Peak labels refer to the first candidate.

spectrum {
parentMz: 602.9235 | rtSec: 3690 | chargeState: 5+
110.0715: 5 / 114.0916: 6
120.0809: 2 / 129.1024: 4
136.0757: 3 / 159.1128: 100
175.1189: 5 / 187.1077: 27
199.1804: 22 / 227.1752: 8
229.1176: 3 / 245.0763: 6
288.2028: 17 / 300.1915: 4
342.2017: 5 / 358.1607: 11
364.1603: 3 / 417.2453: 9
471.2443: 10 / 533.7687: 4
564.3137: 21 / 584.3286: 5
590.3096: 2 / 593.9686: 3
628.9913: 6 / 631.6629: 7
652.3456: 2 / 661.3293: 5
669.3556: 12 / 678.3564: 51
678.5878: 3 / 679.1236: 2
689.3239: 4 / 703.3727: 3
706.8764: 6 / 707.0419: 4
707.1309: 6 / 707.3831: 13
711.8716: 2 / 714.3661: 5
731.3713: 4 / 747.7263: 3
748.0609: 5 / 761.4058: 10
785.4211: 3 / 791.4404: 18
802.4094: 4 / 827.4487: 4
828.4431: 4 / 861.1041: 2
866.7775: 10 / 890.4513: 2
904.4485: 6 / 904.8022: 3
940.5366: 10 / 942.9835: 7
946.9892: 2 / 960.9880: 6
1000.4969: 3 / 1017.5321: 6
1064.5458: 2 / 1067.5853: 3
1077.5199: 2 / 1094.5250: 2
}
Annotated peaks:
- y1, 175.1189
- y2, 288.2028
- y3, 417.2453
- y4, 564.3137
- y5, 678.3564
- y6, 791.4404
- y8, 1067.5853
- y12(2+), 761.4058
- y15(2+), 942.9835
- y15(3+), 628.9913
- y16(2+), 1000.4969
- y17(2+), 1064.5458
- y18(3+), 747.7263
- y19(3+), 785.4211
- y20(3+), 828.4431
- y21(3+), 866.7775
- b2, 187.1077
- b3, 300.1915
- y5-NH3, 661.3293
- a2, 159.1128
- int. LL-CO, 199.1804
- int. LL, 227.1752
- int. LD, 229.1176
- int. DE, 245.0763
- int. LLD, 342.2017
- int. LDE, 358.1607
- int. PEH, 364.1603
- int. LLDE, 471.2443
- int. PNKDYL, 731.3713
- imm H, 110.0715
- imm F, 120.0809
- imm Y, 136.0757
- y18(3+) isotope, 748.0609
Likeliest peptide: SVLLDEILKDPEHPNKDYLINFEIR, 99%
Modified residues: none; Calculated monoisotopic mass: 3009.5811 Da; Mass error: -0.0 ppm; Backbone bonds with an ion: 17 of 24; Source protein: WD repeat-containing protein 35 (WDR35, Q9P2L0); Location: 645-669; Measured neutral mass: 3009.581 Da; Stretches of unproven order: S1-V2, P11-H13, P14-D17, Y18-L19

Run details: Biological source: Homo sapiens. Proteins were proteolysed with trypsin. Fragmentation = HCD.